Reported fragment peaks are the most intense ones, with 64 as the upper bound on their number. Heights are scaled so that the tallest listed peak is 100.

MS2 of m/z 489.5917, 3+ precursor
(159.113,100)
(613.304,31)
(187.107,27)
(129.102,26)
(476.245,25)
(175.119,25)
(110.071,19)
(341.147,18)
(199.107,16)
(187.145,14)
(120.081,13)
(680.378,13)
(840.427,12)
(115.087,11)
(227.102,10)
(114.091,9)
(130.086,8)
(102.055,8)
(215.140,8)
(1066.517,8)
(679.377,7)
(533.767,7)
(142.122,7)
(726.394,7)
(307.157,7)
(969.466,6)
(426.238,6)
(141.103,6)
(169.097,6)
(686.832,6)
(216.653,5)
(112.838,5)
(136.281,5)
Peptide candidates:
  SVLTPENIHSVDR 0.99
Molecular formula: C62H103N19O22
Precursor error: +0.5 ppm
Specificity: one end was not made by the enzyme
Order not shown by the fragments: S1-V2, L3-T4, S10-D12
Fragment matches:
159.113  a2
613.304  y5
187.107  b2
476.245  y4
175.119  y1
110.071  immonium H
341.147  int. PEN
199.107  int. TP
187.145  int. LT-CO
840.427  y7
227.102  int. PE
102.055  immonium E
215.140  int. LT
1066.517  y9
533.767  y9²⁺
726.394  y6
307.157  y5²⁺
969.466  y8
169.097  b2-H2O

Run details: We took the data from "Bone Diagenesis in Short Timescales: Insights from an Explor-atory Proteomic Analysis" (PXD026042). Source species: Rattus rattus. Sample details: material: limb bone; extract: acid-insoluble guanidine hydrochloride extract. Digestion was done with trypsin. These spectra were measured on Q Exactive HF.